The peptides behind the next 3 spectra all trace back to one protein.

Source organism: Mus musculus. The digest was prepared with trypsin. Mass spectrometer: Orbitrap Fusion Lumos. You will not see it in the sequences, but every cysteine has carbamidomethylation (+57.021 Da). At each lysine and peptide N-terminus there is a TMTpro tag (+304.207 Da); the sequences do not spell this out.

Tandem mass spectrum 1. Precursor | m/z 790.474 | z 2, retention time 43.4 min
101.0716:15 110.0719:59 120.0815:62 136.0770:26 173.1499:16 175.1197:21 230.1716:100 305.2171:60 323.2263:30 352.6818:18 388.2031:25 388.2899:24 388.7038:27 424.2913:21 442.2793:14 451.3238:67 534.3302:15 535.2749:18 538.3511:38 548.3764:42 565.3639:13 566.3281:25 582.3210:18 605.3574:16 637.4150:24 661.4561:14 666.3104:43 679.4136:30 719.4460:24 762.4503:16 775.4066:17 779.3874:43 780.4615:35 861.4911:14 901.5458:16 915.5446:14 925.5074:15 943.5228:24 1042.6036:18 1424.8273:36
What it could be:
1. FNLTYVSK: 99%
Peak identities: 120.08: imm. F; 136.08: imm. Y; 305.22: cleaved tag; 424.29: a(1); 451.32: y(1); 538.35: y(2); 566.33: b(2); 637.42: y(3); 679.41: b(3); 762.45: b(4)-H2O; 780.46: b(4); 901.55: y(5); 925.51: b(5)-H2O; 943.52: b(5); 1042.60: b(6)

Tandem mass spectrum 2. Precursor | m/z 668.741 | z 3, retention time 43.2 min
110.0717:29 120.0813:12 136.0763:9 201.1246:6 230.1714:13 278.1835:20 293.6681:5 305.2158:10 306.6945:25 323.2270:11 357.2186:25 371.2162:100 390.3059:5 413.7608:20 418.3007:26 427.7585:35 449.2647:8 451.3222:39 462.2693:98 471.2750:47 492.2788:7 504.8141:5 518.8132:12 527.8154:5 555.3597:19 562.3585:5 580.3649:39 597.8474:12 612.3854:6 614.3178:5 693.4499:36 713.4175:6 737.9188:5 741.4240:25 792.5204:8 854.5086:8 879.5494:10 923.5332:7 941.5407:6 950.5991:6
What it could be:
1. IHGEISIASVIEK: 99%
Peak identities: 110.07: imm. H; 201.12: internal-IS; 278.18: b(2)++; 305.22: cleaved tag; 306.69: b(3)++; 371.22: b(4)++; 390.31: a(1); 418.30: b(1); 427.76: b(5)++; 451.32: y(1); 462.27: b(6)-H2O++; 471.28: b(6)++; 518.81: b(7)-H2O++; 527.82: b(7)++; 555.36: b(2); 562.36: y(2)-H2O; 580.36: y(2); 597.85: b(9)-H2O++; 612.39: b(3); 693.45: y(3); 741.42: b(4); 792.52: y(4); 854.51: b(5); 879.55: y(5); 923.53: b(6)-H2O; 941.54: b(6)

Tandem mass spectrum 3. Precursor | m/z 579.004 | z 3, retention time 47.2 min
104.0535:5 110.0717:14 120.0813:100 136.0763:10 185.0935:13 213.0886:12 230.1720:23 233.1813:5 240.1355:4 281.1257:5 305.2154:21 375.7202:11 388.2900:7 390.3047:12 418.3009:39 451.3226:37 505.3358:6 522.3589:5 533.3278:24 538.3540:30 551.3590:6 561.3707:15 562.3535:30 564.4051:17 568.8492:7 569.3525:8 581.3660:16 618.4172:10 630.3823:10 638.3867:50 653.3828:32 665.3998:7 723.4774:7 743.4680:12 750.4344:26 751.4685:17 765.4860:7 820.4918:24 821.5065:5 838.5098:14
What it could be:
1. IYGISFPDSK: 99%
Peak identities: 120.08: imm. F; 136.08: imm. Y; 185.09: internal-PD-CO; 213.09: internal-PD; 305.22: cleaved tag; 375.72: y(4)++; 390.30: a(1); 418.30: b(1); 451.32: y(1); 538.35: y(2); 581.37: b(2); 638.39: b(3); 653.38: y(3); 723.48: a(4); 750.43: y(4); 751.47: b(4); 820.49: b(5)-H2O; 838.51: b(5)

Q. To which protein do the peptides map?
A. Threonine--tRNA ligase 2, cytoplasmic (Tars3, Q8BLY2).

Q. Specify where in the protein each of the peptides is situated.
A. IYGISFPDSK (364-373), FNLTYVSK (638-645), IHGEISIASVIEK (762-774).

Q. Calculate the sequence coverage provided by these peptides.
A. 31 of 790 residues (4%).